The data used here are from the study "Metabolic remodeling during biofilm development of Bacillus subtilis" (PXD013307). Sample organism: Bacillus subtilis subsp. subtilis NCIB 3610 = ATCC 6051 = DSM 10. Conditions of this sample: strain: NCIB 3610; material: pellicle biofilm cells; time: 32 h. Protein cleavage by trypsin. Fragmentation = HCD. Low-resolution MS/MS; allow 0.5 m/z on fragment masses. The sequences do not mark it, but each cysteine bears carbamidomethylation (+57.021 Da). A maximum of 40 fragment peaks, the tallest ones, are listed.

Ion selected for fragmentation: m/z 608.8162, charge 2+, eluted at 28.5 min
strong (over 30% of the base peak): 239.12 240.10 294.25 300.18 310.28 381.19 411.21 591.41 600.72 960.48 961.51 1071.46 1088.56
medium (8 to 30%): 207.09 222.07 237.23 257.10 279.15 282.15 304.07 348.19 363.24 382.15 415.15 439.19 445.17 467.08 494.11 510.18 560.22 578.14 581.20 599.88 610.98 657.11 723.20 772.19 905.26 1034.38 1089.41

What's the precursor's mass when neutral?
M = (m/z − 1.00728) × 2 = 1215.618 Da.

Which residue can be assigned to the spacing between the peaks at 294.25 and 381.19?
The match is serine (S): gap 86.94, residue mass 87.03.

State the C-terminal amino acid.
Lysine [K].

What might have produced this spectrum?
KQSTDYISFK
Conf.: near certain

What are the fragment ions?
239.12 b2-18 | 240.10 b2-17 | 257.10 b2 | 294.25 y2 | 363.24 y3-18 | 381.19 y3 | 382.15 y3 M+1 | 445.17 b4 | 494.11 y4 | 560.22 b5 | 599.88 prec-18^2 | 600.72 prec-17^2 | 657.11 y5 | 723.20 b6 | 772.19 y6 | 905.26 b8-18 | 960.48 y8 | 961.51 y8 M+1 | 1088.56 y9 | 1089.41 y9 M+1

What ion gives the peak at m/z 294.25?
Assignment for m/z 294.25: y2, i.e. the last 2 residues (FK), charge 1+.

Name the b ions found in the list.
b2, b4, b5 and b6.

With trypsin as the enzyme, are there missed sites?
Missed after K1; count 1.